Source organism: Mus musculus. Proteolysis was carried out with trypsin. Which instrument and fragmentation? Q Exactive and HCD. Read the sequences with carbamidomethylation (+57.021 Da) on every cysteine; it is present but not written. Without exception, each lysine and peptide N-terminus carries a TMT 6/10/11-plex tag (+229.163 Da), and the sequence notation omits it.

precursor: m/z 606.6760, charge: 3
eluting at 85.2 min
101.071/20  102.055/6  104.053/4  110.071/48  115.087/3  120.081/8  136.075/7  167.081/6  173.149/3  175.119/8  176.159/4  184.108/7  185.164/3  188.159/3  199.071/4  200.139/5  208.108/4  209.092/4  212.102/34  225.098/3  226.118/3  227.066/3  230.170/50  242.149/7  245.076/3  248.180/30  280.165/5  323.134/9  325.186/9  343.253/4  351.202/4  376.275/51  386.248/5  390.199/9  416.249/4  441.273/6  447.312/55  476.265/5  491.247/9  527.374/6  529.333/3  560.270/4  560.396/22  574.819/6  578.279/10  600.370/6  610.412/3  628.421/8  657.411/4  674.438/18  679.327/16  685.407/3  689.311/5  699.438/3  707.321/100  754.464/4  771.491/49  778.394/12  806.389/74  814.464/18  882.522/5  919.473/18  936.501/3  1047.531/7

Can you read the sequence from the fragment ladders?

The precursor's neutral mass is 1817.006 Da, given m/z 606.6760 and charge 3+.

y series (read from the C-terminus; start 19.018, water plus a proton):
y1 376.275: +357.257 = K(+229.16)
y2 447.312: +71.037 = A
y3 560.396: +113.084 = L/I
y4 674.438: +114.042 = N
y5 771.491: +97.053 = P
Gap between the last y ion and the whole peptide (MH+): 1046.52 = an unassigned stretch

b series (read from the N-terminus; start 1.007, a proton):
b1 390.199: +389.192 = C(+57.02) with the terminal +229.16
b2 491.247: +101.048 = T
b3 578.279: +87.032 = S
b4 707.321: +129.042 = E
b5 806.389: +99.068 = V
b6 919.473: +113.084 = L/I
b7 1047.531: +128.058 = Q

Assigned peptide CTSEVIQPNLAK, theoretical mass 1817.012 Da. The mass differences alone cannot distinguish L from I.

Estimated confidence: 99%
Peak identities:
707.321  b4+
806.389  b5+
447.312  y2+
376.275  y1+
230.170  tag ion
771.491  y5+
212.102  internal PN
560.396  y3+
101.071  Q immonium
919.473  b6+
674.438  y4+
679.327  a4+
778.394  a5+
578.279  b3+
390.199  b1+
491.247  b2+
325.186  internal PNL
242.149  internal IQ
184.108  internal PN-CO
1047.531  b7+
102.055  E immonium
386.248  y5++
882.522  y6-NH3+
689.311  b4-H2O+
657.411  y4-NH3+
560.270  b3-H2O+
754.464  y5-NH3+
226.118  internal QP